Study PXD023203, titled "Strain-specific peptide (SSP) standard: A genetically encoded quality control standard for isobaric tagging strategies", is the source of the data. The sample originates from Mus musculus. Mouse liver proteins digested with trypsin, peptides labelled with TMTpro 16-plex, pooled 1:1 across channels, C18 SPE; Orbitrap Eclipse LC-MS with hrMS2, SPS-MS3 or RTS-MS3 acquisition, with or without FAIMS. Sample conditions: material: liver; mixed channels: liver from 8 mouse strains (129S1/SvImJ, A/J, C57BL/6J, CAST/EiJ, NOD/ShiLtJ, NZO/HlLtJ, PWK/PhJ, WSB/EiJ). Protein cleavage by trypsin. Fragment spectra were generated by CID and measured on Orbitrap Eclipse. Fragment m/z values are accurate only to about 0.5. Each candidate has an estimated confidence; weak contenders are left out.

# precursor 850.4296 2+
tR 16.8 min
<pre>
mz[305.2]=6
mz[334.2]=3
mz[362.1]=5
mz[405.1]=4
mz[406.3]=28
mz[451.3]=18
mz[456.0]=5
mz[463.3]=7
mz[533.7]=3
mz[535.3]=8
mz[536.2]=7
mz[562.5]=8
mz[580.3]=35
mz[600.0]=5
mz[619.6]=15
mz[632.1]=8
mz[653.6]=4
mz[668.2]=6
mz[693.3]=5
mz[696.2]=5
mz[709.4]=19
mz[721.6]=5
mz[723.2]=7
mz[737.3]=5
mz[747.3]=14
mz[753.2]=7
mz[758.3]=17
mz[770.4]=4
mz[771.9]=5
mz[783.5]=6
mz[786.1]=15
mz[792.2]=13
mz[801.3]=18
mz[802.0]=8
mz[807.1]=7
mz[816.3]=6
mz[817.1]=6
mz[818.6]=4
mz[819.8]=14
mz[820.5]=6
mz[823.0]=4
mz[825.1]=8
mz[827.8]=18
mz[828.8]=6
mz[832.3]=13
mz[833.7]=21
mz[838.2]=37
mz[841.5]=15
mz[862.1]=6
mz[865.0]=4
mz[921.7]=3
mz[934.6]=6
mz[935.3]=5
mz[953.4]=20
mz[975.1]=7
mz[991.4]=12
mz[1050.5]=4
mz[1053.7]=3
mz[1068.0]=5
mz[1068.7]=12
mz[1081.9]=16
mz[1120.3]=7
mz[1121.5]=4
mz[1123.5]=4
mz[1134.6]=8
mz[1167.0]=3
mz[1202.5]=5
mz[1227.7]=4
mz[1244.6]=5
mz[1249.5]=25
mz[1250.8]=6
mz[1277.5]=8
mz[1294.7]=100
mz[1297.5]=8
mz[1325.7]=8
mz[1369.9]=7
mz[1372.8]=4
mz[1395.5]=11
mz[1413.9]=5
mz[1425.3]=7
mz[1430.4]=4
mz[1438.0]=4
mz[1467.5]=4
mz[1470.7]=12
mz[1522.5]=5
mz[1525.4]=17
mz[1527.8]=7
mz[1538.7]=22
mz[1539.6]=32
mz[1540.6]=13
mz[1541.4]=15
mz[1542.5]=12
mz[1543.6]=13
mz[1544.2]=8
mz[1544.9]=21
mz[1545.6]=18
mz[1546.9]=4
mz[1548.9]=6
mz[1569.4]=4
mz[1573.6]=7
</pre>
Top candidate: [TMTpro]-TPEDDEEEK[TMTpro]
Confidence: 99%
Close rivals: nothing close
Error: +0.1 ppm | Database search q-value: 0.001 | Source protein: Mitochondrial inner membrane m-AAA protease component paraplegin (Spg7, Q3ULF4) | Position in protein: 120-128 | Taxon: Mus musculus | Observed mass: 1698.845 Da | Residues the ladder does not order: P2-D4, D5-E6
Assignments:
ion	m/z
y1 +K[TMTpro]	451.3
y2 +E	580.3
y3 +E	709.4
y5 +DE	953.4
y8 +PED	1294.7
b1 +[TMTpro]-T	406.3
b4 +PED	747.3
b6 +DE	991.4
b8 +EE	1249.5
y6-H2O	1050.5
y8-NH3	1277.5
parent-H2O++	841.5